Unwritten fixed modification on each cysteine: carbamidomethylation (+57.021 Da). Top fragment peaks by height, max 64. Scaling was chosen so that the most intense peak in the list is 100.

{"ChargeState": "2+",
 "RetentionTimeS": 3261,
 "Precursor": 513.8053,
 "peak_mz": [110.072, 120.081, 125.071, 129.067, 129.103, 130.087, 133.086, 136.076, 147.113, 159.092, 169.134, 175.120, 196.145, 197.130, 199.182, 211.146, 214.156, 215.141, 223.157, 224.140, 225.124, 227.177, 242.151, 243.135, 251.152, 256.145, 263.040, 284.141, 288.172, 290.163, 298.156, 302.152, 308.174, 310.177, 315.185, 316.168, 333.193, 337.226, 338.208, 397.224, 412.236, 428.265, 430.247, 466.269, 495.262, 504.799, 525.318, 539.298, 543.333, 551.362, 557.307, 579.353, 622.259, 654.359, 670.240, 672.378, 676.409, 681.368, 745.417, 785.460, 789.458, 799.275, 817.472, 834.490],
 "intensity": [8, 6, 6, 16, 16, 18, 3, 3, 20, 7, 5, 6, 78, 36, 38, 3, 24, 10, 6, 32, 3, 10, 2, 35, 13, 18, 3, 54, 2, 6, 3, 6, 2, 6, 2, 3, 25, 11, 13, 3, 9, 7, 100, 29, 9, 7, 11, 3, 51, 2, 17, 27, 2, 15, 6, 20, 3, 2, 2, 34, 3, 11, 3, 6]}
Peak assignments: [(129.103, "y1-H2O"), (130.087, "y1-NH3"), (147.113, "y1"), (159.092, "Imm-W"), (199.182, "int. IL-CO"), (211.146, "int. LP"), (214.156, "a2"), (215.141, "int. LE-CO"), (224.140, "b2-H2O"), (225.124, "b2-NH3"), (227.177, "int. IL"), (242.151, "b2"), (243.135, "int. LE"), (256.145, "int. PW-CO"), (284.141, "int. PW"), (315.185, "y2-H2O"), (316.168, "y2-NH3"), (333.193, "y2"), (337.226, "b3-H2O"), (338.208, "b3-NH3"), (397.224, "int. LPW"), (412.236, "y3-H2O"), (430.247, "y3"), (466.269, "b4-H2O"), (504.799, "p-H2O^2"), (525.318, "y4-H2O"), (543.333, "y4"), (579.353, "b5-H2O"), (654.359, "y5-H2O"), (672.378, "y5"), (676.409, "b6-H2O"), (785.460, "y6")]
What it could be:
1. QILELPWK (confidence 0.99)
PTMs: none; Elemental formula: C50H79N11O12; Calculated monoisotopic mass: 1025.5910 Da; Error: +4.9 ppm; Explained intensity: 69%; Protein match: Fanconi anemia group E protein (FANCE, Q9HB96); Organism: Homo sapiens; Precursor neutral mass: 1025.596 Da; Residues whose order the peaks leave open: Q1-I2

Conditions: Species of origin: Homo sapiens. Acquired with HCD fragmentation.